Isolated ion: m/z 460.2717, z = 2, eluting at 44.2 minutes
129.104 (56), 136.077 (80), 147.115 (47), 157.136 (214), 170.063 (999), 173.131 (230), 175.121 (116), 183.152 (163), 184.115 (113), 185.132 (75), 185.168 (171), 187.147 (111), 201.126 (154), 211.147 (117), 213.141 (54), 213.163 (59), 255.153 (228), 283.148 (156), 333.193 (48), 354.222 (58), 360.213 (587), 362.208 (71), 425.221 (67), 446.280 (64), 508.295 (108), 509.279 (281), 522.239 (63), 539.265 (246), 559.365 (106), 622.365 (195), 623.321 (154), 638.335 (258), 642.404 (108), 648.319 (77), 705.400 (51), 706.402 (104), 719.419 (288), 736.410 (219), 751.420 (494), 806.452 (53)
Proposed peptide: LSPLFNTK
Estimated probability: 99%
Modifications: none
Molecular formula: C43H70N10O12
Theoretical neutral mass: 918.5175 Da
Matched intensity: 29%
Backbone bonds with an ion: 6 of 7
Protein: Glycosyltransferase family 4 protein (CNY62_02900, A0A1D2KXV3)
Residues: 56-63
Order not fixed by the main ion series: N6-T7
Annotated peaks: y1-H2O (129.104); y1 (147.115); a2 (173.131); b2 (201.126); y6 2+ (360.213); y3 (362.208); y4 (509.279); y5 (622.365); y6 (719.419); y7 (806.452)
Looks chimeric with: IVM(ox)LLTGR [z=2] - y1 (175.121); b2 (213.163); y3 (333.193); y4 (446.280); y5 (559.365); y6 (706.402)

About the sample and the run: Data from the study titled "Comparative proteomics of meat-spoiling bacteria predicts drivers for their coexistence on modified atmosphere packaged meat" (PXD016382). Experimental condition: material: bacterial cells; medium: meat simulation medium; time: exponential growth phase. Proteins were subjected to digestion with trypsin. How were the spectra acquired? On Q Exactive HF-X, using HCD.